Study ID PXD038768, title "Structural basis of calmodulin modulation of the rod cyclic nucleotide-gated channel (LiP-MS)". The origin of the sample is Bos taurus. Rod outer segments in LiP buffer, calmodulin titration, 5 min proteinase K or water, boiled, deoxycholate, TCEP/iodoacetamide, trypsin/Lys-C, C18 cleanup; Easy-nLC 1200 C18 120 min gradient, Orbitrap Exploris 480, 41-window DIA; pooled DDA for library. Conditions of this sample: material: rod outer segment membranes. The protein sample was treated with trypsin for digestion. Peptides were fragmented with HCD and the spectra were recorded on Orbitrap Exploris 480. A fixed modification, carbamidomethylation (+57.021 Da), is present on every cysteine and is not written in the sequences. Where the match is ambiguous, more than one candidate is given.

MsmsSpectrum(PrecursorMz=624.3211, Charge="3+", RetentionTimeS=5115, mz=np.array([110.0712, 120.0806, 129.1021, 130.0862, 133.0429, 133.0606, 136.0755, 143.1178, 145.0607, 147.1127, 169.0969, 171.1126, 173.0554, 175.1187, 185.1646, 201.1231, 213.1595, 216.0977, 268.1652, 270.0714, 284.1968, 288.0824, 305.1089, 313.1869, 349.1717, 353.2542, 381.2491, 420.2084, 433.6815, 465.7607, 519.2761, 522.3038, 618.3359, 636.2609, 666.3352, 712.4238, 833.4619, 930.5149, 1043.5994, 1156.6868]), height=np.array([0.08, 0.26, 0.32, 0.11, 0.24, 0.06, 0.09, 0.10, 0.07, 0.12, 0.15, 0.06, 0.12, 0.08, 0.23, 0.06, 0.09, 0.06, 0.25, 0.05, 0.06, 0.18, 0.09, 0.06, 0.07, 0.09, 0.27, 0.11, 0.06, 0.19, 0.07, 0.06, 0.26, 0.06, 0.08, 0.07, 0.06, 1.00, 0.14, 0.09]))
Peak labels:
  175.1187 y1 +R
  618.3359 y5
  833.4619 y7 +SK
  930.5149 y8 +P
  465.7607 y8 2+
  1043.5994 y9 +I
  522.3038 y9 2+
  1156.6868 y10 +L
  712.4238 y13 2+ +PAV
  173.0554 b2 +DG
  288.0824 b3 +D
  270.0714 b3-H2O
  145.0607 a2
  143.1178 int AV-CO
  169.0969 int PA
  171.1126 int AV
  185.1646 int VL-CO
  213.1595 int VL
  268.1652 int PAV
  284.1968 int AVL
  313.1869 int PSK
  381.2491 int PAVL
  120.0806 immonium F
  133.0429 immonium C(cam)
Best match: DGDCPAVLIPSKPFAQR (0.99)
Precursor error: +0.4 ppm
Share of listed intensity explained: 73%
Protein: Choline transporter-like protein 2 (SLC44A2, A5D7H3)
Position in protein: 155-171
Measured neutral mass: 1869.941 Da